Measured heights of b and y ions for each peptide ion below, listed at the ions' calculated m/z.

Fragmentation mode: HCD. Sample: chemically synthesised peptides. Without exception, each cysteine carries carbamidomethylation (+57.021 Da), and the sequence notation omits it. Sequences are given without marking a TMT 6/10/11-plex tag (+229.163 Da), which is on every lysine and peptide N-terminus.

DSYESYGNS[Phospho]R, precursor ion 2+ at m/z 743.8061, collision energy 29
"175.119","529" "y1"
"345.197","819" "b1"
"432.229","250" "b2"
"513.182","150" "y4"
"595.292","230" "b3"
"676.245","70" "y5"
"724.335","999" "b4"
"763.277","170" "y6"
"811.367","350" "b5"
"974.430","330" "b6"
"1031.452","310" "b7"
"1055.383","50" "y8"
"1142.415","100" "y9"
"1145.495","200" "b8"

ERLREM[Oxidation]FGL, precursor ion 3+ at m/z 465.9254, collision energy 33
"132.102","999" "y1"
"189.123","999" "y2"
"258.161","375" "b2^2+"
"359.213","125" "b1"
"392.753","375" "b4^2+"
"457.274","375" "b5^2+"
"632.837","125" "b8^2+"

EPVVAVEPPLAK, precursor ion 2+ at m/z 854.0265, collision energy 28
"359.213","799" "b1"
"376.276","160" "y1"
"447.313","100" "y2"
"456.266","40" "b2"
"527.329","30" "y8^2+"
"555.334","140" "b3"
"560.397","10" "y3"
"626.397","30" "y10^2+"
"654.402","250" "b4"
"657.450","80" "y4"
"674.924","60" "y11^2+"
"725.440","200" "b5"
"754.502","999" "y5"
"824.508","240" "b6"
"883.545","260" "y6"
"953.551","500" "b7"
"982.613","110" "y7"
"1050.603","20" "b8"
"1053.651","150" "y8"
"1152.719","60" "y9"
"1260.740","20" "b10"
"1331.777","30" "b11"
"1348.840","200" "y11"

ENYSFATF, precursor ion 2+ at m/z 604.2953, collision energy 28
"166.086","320" "y1"
"267.134","699" "y2"
"473.256","60" "b2"
"636.319","190" "b3"
"723.351","579" "b4"
"870.419","859" "b5"
"941.457","999" "b6"
"1042.504","170" "b7"